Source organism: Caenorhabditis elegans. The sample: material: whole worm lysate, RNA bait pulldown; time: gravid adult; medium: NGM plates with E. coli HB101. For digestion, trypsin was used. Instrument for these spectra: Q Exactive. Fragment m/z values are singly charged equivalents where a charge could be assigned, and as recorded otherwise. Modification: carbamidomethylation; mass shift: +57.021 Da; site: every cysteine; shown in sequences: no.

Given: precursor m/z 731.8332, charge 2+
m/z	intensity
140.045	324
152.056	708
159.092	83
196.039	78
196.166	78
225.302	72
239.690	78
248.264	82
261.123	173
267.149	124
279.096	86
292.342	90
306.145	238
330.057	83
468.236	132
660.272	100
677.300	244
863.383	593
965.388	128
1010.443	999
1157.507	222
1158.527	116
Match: SAFFFWMQENR, good, 90%
Formula: C69H91N17O17S | Calculated mass: 1461.6500 Da | Precursor error: +1.3 ppm | Matched intensity: 51% | Bonds covered: 4 of 10 | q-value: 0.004 | Species: Caenorhabditis elegans | Precursor neutral mass: 1461.652 Da
Annotation: 159.092 -> immonium W, 306.145 -> b3, 660.272 -> y5-NH3, 677.300 -> y5, 863.383 -> y6, 1010.443 -> y7, 1157.507 -> y8